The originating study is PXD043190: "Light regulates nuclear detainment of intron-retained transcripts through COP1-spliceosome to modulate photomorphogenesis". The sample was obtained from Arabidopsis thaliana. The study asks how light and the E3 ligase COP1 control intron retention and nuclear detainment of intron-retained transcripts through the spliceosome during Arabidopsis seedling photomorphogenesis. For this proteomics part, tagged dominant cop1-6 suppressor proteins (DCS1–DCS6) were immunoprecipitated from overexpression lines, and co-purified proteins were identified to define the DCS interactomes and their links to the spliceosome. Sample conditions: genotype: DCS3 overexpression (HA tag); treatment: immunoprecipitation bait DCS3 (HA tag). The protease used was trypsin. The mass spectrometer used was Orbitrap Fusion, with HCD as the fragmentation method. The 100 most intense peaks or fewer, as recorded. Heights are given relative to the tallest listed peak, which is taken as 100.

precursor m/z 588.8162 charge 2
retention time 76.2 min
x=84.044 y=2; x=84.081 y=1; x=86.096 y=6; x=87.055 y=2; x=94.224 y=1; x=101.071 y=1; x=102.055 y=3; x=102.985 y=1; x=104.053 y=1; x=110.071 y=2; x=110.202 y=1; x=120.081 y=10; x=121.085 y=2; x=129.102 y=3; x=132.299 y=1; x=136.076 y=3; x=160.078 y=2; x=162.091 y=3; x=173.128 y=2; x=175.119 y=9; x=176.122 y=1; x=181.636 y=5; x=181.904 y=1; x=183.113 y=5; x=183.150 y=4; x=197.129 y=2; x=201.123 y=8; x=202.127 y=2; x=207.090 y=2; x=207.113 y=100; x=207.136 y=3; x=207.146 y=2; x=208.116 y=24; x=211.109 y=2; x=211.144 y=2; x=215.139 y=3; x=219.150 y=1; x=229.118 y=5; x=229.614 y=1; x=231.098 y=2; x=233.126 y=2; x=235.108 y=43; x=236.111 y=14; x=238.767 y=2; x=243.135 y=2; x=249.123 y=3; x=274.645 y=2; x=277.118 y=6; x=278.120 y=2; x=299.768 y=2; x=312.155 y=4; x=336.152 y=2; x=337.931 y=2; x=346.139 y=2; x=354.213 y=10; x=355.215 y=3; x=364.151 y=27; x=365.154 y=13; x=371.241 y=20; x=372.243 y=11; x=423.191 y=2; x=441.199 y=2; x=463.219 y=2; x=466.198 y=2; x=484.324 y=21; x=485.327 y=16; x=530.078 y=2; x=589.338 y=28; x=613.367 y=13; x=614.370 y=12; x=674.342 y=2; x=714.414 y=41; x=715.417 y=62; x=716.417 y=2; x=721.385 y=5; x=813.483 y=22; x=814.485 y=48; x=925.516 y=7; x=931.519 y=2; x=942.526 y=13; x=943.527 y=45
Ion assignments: 175.119 y1, 371.241 y3, 484.324 y4, 613.367 y5, 714.414 y6, 813.483 y7, 942.526 y8, 235.108 b2, 364.151 b3, 463.219 b4, 354.213 y3-NH3, 346.139 b3-H2O, 207.113 a2, 336.152 a3, 173.128 VT-CO internal, 183.113 VT-H2O internal, 183.150 LP-CO internal, 197.129 PV internal, 201.123 VT internal, 211.109 EV-H2O internal, 211.144 LP internal, 215.139 EL-CO internal, 229.118 EV internal, 231.098 TE internal, 243.135 EL internal, 249.123 FE-CO internal, 277.118 FE internal, 84.044 immonium E-H2O, 86.096 immonium L/I, 102.055 immonium E, 120.081 immonium F, 121.085 immonium F isotope, 176.122 y1 isotope, 202.127 VT internal isotope, 208.116 a2 isotope, 236.111 b2 isotope, 278.120 FE internal isotope, 355.215 y3-NH3 isotope, 365.154 b3 isotope, 372.243 y3 isotope
Best candidate: SFEVTELPVR
Confidence: secure, 99%
Chemical formula: C53H85N13O17 | Mass error: -0.7 ppm | Cleavages seen: 7 of 9